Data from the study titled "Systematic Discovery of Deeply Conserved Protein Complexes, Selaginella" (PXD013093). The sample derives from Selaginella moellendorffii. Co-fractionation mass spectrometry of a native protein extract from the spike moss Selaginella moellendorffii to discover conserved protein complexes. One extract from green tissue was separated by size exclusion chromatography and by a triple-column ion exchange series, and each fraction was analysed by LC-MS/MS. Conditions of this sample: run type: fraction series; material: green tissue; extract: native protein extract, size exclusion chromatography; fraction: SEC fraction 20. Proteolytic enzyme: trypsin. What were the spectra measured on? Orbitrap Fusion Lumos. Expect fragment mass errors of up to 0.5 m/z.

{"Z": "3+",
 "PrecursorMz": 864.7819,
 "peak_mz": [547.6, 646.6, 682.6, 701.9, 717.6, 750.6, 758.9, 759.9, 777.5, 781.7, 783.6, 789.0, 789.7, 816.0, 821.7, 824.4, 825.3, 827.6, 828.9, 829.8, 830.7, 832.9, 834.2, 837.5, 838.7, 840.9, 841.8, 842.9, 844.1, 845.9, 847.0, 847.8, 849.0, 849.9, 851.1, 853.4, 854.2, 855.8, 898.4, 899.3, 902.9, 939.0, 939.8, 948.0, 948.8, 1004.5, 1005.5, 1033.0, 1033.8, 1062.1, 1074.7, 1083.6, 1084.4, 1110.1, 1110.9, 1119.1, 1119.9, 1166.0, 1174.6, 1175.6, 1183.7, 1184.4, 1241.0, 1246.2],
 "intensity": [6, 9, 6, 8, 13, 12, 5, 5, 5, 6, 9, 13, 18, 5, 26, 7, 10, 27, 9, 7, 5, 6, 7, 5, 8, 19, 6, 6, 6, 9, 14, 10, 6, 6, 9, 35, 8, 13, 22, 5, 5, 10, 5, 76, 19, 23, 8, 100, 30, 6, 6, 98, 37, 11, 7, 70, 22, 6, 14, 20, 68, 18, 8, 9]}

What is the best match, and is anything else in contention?
LNEATGIVDYDKLEENAAVFRPK
Confidence in the match: 98%

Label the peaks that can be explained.
| m/z | ion |
|---|---|
| 646.6 | y5 |
| 717.6 | y6 |
| 758.9 | y13++ |
| 840.9 | y14++ |
| 898.4 | y15++ |
| 948.0 | y16++ |
| 1004.5 | y17++ |
| 1033.0 | y18++ |
| 1083.6 | y19++ |
| 845.9 | b15++ |

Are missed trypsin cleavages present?
Yes, 1: after K12.

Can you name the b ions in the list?
b15.

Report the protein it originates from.
Serine hydroxymethyltransferase (SELMODRAFT_232016, D8RPG2), residues 142 to 164; number of other genes with the same peptide: 1.

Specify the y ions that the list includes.
y5, y6, y13, y14, y15, y16, y17, y18 and y19.